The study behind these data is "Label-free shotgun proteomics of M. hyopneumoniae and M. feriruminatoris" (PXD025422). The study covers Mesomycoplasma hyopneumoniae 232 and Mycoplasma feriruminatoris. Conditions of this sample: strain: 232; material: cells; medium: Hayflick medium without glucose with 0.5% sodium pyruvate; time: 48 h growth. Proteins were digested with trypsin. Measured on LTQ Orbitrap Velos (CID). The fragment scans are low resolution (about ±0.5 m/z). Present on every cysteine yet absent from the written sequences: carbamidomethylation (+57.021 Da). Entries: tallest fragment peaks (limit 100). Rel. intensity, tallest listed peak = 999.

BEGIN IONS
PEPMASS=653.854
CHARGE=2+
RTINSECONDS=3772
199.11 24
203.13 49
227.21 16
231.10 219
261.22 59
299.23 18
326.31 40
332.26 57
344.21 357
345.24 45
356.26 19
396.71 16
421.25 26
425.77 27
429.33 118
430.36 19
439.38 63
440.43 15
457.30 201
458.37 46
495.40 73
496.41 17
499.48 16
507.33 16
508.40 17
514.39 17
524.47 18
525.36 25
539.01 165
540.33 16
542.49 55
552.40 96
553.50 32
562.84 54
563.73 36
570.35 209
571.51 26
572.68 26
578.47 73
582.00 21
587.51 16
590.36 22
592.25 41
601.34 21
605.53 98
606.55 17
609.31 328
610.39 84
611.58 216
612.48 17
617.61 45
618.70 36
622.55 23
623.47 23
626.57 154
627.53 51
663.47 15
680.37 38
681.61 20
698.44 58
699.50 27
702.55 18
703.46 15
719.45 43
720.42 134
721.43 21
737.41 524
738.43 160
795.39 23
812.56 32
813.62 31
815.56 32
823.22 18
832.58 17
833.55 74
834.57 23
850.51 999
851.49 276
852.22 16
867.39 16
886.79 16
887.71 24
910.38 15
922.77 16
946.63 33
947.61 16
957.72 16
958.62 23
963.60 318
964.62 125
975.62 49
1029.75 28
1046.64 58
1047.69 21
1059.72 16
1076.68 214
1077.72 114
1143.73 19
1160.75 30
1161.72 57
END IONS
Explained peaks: 261.22 [y2], 332.26 [y3], 495.40 [y4], 609.31 [y5], 737.41 [y6], 850.51 [y7], 425.77 [y7++], 963.60 [y8], 1076.68 [y9], 539.01 [y9++], 231.10 [b2], 344.21 [b3], 457.30 [b4], 570.35 [b5], 698.44 [b6], 812.56 [b7], 975.62 [b8], 1046.64 [b9], 1160.75 [b10], 592.25 [y5-NH3], 720.42 [y6-NH3], 833.55 [y7-NH3], 946.63 [y8-NH3], 326.31 [b3-H2O], 439.38 [b4-H2O], 552.40 [b5-H2O], 680.37 [b6-H2O], 795.39 [b7-NH3], 958.62 [b8-NH3], 203.13 [a2], 429.33 [a4], 440.43 [b4-H2O 13C], 458.37 [b4 13C], 496.41 [y4 13C], 553.50 [b5-H2O 13C], 571.51 [b5 13C], 610.39 [y5 13C], 699.50 [b6 13C], 721.43 [y6-NH3 13C], 738.43 [y6 13C], 834.57 [y7-NH3 13C], 851.49 [y7 13C], 947.61 [y8-NH3 13C], 964.62 [y8 13C], 1047.69 [b9 13C], 1077.72 [y9 13C]
Peptide candidates:
* TELILQNYANK, 99%
Mods: none; Calculated monoisotopic mass: 1305.6929 Da; Bond coverage: 9 of 10; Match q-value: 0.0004; From protein: Peptide chain release factor 1 (prfA, Q601F9); Taxon: Mesomycoplasma hyopneumoniae